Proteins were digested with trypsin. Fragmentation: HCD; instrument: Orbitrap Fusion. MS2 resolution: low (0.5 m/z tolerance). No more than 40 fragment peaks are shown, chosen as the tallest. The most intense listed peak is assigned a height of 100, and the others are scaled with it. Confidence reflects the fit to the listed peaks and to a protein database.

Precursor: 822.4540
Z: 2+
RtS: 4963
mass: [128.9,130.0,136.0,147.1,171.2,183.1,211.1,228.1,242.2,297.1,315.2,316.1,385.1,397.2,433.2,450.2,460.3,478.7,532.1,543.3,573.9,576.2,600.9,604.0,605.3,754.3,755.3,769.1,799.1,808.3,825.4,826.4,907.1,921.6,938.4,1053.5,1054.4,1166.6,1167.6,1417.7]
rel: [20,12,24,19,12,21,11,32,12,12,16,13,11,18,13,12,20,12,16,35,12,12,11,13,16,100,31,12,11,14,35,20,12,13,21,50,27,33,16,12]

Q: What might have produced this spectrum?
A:
  LNSYLDLAPNPSLVK (99%)

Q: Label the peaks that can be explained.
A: 147.1 -> y(1)+ +K | 543.3 -> y(5)+ | 754.3 -> y(7)+ +PN | 825.4 -> y(8)+ +A | 938.4 -> y(9)+ +L | 1053.5 -> y(10)+ +D | 1166.6 -> y(11)+ +L | 315.2 -> b(3)+ +LNS | 128.9 -> y(1)-H2O+ | 808.3 -> y(8)-NH3+ | 211.1 -> b(2)-NH3+ | 297.1 -> b(3)-H2O+ | 228.1 -> b(2)+ or y(2)-H2O+ | 136.0 -> imm. Y | 755.3 -> y(7)+ iso1 | 826.4 -> y(8)+ iso1 | 1054.4 -> y(10)+ iso1 | 1167.6 -> y(11)+ iso1

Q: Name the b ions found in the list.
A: b3.

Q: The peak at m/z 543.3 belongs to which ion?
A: mz=543.3; ion=y(5)+; description=the last 5 residues (PSLVK), charge 1+

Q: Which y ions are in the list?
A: y1, y5, y7, y8, y9, y10 and y11.

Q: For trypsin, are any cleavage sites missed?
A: The peptide contains none.